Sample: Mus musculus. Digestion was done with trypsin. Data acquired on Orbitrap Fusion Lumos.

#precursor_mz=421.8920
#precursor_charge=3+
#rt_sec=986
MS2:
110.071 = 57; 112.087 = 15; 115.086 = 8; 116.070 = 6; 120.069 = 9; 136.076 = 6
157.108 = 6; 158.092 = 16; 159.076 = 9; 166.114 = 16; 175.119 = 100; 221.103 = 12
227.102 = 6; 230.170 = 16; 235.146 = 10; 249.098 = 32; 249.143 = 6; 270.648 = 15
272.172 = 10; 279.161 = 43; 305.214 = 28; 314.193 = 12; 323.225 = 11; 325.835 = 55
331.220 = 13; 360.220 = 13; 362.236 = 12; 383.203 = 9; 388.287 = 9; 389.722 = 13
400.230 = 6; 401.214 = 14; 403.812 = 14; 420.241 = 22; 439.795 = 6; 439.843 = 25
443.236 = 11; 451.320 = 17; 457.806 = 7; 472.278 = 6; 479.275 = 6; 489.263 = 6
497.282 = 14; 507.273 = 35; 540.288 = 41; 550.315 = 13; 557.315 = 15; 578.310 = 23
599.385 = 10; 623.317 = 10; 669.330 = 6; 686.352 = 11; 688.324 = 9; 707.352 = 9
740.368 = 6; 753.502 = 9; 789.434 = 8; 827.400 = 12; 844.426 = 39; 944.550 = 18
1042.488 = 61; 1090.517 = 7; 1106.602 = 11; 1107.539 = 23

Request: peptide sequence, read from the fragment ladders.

Since the precursor at m/z 421.8920 has charge 3+, its neutral mass is 1262.654 Da.

y series, C-terminal residue first, counted from water plus a proton (19.018):
y1 175.119: +156.101 = R
y2 331.220: +156.101 = R
y4 557.315: +226.095 = perhaps E + P (order unknown)
y5 686.352: +129.037 = E
y7 844.426: +158.074 = perhaps A + S, or G + T (order unknown)
Taking the last y ion from MH+ leaves 419.24 = D with the terminal +304.21

b ladder, starting at 1.007 for a proton, read from the N-terminus:
b1 420.241: +419.234 = D with the terminal +304.21
b2 507.273: +87.032 = S
b3 578.310: +71.037 = A
b4 707.352: +129.042 = E

Partial sequence: [+304.2071]-DSAE<226.095>RR.

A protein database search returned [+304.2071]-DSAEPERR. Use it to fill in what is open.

PE weighs 226.095, for the gap of 226.095.
The whole peptide comes to 1262.654 Da, against 1262.654 measured.

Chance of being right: 99%
Peaks accounted for: 112.087 (R-17 immonium), 157.108 (y1-18), 158.092 (y1-17), 159.076 (int SA), 166.114 (y2(2+)), 175.119 (y1), 227.102 (int EP), 270.648 (y4-17(2+)), 279.161 (y4(2+)), 305.214 (cleaved tag), 314.193 (y2-17), 331.220 (y2), 383.203 (int PER), 420.241 (b1), 443.236 (y3-17), 479.275 (a2), 489.263 (b2-18), 507.273 (b2), 540.288 (y4-17), 550.315 (a3), 557.315 (y4), 578.310 (b3), 669.330 (y5-17), 686.352 (y5), 707.352 (b4), 740.368 (y6-17), 827.400 (y7-17), 844.426 (y7)